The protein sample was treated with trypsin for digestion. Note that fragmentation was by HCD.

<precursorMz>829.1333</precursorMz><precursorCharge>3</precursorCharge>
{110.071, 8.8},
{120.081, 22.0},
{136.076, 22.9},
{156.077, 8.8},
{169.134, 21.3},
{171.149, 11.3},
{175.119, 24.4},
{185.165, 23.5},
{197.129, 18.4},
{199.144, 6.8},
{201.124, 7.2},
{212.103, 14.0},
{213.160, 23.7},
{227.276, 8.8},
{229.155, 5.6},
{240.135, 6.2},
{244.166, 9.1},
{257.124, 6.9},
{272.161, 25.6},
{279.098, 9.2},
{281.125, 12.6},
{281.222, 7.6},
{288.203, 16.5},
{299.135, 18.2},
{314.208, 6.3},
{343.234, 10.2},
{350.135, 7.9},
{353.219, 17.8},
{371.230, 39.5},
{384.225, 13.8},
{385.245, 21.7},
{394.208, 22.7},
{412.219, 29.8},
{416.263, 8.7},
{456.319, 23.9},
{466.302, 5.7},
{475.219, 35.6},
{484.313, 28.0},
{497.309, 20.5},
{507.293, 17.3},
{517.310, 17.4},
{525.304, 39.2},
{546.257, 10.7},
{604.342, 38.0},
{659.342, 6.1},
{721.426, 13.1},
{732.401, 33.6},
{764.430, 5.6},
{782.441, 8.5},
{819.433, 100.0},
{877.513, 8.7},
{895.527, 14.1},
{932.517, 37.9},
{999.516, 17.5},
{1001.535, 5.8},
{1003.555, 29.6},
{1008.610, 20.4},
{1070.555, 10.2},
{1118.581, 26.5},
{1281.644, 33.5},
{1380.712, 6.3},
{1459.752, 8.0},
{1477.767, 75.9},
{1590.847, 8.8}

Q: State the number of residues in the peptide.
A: The peptide is 24 residues long.

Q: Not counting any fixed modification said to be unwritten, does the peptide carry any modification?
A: No.

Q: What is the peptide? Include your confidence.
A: IVTGIPGGSILPVYDALSQSTQIR [0.90]

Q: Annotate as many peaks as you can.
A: 175.119 y(1), 288.203 y(2), 416.263 y(3), 517.310 y(4), 604.342 y(5), 732.401 y(6), 819.433 y(7), 932.517 y(8), 1003.555 y(9), 1118.581 y(10), 1281.644 y(11), 1380.712 y(12), 1477.767 y(13), 1590.847 y(14), 1001.535 y(19)++, 213.160 b(2), 314.208 b(3), 371.230 b(4), 484.313 b(5), 782.441 b(9), 895.527 b(10), 1008.610 b(11), 1459.752 y(13)-H2O, 353.219 b(4)-H2O, 466.302 b(5)-H2O, 764.430 b(9)-H2O, 877.513 b(10)-H2O, 185.165 a(2), 343.234 a(4), 456.319 a(5), 169.134 int PV-CO, 197.129 int PV, 201.124 int VT, 212.103 int PGG, 272.161 int TGI, 279.098 int YD, 299.135 int PGGS, 350.135 int YDA, 412.219 int PGGSI, 475.219 int PVYD, 525.304 int PGGSIL, 546.257 int PVYDA, 659.342 int PVYDAL, 136.076 imm(Y)

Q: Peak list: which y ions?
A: y1, y2, y3, y4, y5, y6, y7, y8, y9, y10, y11, y12, y13, y14 and y19.